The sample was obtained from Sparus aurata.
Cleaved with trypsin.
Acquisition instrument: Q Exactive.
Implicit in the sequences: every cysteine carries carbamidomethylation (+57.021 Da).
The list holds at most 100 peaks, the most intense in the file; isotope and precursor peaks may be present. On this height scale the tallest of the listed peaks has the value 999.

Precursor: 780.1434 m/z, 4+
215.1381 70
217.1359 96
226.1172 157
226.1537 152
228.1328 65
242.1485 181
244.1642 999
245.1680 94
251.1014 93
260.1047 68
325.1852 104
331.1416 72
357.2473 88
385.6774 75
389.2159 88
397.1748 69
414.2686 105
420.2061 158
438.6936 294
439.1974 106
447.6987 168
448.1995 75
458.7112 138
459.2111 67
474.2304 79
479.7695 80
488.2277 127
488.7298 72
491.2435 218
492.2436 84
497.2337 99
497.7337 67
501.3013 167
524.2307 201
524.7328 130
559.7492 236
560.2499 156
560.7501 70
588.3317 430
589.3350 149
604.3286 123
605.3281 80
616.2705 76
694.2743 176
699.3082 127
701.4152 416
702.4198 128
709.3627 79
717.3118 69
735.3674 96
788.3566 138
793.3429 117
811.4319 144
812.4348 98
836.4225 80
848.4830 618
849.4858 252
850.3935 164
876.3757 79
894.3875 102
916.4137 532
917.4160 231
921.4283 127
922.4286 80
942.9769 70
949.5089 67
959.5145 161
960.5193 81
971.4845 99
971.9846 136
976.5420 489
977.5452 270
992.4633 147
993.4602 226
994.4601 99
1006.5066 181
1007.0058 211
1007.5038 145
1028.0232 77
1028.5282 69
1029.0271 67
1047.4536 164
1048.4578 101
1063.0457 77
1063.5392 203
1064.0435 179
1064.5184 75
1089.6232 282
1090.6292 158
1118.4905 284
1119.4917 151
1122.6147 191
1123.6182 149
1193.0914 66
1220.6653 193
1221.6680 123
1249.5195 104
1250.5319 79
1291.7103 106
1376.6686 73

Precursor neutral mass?
(m/z − 1.00728) × 4 = 3116.544 Da.

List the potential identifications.
[Gln->pyro-Glu]-QSDKDHVTVIGAGVTLHEALAAADMLASEGK
P(correct): 99%

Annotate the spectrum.
y4 (420.2061), y5 (491.2435), y6 (604.3286), y7 (735.3674), y8 (850.3935), y9 (921.4283), y10 (992.4633), y14 (1376.6686), y21++ (1006.5066), y22++ (1063.0457), b6 (694.2743), b7 (793.3429), b7++ (397.1748), b8 (894.3875), b8++ (447.6987), b9 (993.4602), b9++ (497.2337), b19++ (971.4845), b20++ (1028.0232), b21++ (1063.5392), b21+++ (709.3627), b8-H2O (876.3757), b8-H2O++ (438.6936), b9-H2O++ (488.2277), internal AGV (228.1328), internal IGA (242.1485), b8-H2O++ M+1 (439.1974), b8++ M+1 (448.1995), b9-H2O++ M+1 (488.7298), y5 M+1 (492.2436), b9++ M+1 (497.7337), y6 M+1 (605.3281), y9 M+1 (922.4286), b19++ M+1 (971.9846), b9 M+1 (994.4601), y21++ M+1 (1007.0058), y21++ M+2 (1007.5038), b20++ M+1 (1028.5282), b20++ M+2 (1029.0271), b21++ M+1 (1064.0435)

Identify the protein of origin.
Transketolase (TKTL2, A0A671USA3), residues 506 to 536.

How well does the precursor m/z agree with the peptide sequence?
Calculation gives m/z 780.1435, hence an error of -0.1 ppm.

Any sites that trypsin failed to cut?
Cleavage did not occur after K4; the total is 1.